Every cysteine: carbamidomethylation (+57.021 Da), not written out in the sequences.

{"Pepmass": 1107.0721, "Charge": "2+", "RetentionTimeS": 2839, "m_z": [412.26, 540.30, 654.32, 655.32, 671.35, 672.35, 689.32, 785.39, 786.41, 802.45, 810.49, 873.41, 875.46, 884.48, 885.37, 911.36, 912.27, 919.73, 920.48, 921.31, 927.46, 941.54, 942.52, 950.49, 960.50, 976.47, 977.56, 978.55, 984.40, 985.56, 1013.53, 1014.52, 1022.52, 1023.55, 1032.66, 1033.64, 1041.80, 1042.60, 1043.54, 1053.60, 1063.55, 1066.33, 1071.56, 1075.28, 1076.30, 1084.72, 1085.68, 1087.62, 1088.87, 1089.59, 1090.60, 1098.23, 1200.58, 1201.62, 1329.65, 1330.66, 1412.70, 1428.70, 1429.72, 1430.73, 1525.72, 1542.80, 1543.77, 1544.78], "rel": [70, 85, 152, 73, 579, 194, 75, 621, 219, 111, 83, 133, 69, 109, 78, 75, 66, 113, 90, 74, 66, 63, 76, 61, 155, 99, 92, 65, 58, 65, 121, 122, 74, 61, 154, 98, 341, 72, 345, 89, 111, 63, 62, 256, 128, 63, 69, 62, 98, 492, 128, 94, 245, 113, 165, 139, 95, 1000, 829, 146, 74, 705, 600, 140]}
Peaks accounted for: 654.32 -> y6-NH3, 655.32 -> y6-NH3 isotope, 671.35 -> y6, 672.35 -> y6 isotope, 785.39 -> y7, 884.48 -> y8, 885.37 -> y8 isotope, 941.54 -> y16-H2O++, 950.49 -> y16++, 1013.53 -> y9, 1041.80 -> b18++, 1087.62 -> b9, 1098.23 -> prec-H2O++, 1200.58 -> b10, 1201.62 -> b10 isotope, 1329.65 -> b11, 1330.66 -> b11 isotope, 1428.70 -> b12, 1429.72 -> b12 isotope, 1525.72 -> b13-NH3, 1542.80 -> b13, 1543.77 -> b13 isotope
Potential peptides:
* VTLIQM[Oxidation]THFLEVNPQADQL (0.99)
Modified residues: oxidation on M6
Monoisotopic mass: 2212.1198 Da
Mass error: +4.4 ppm
Matched intensity: 57%
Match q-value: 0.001
Neutral mass: 2212.130 Da
Residues the ladder does not order: V1-L3, I4-F9, P14-Q18

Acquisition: Sample conditions: run type: standard; material: synthetic tryptic peptide pool. How were the spectra acquired? On Orbitrap Fusion ETD, using CID. Fragments were measured at unit resolution, so match them within 0.5 m/z. Sample: chemically synthesised peptides.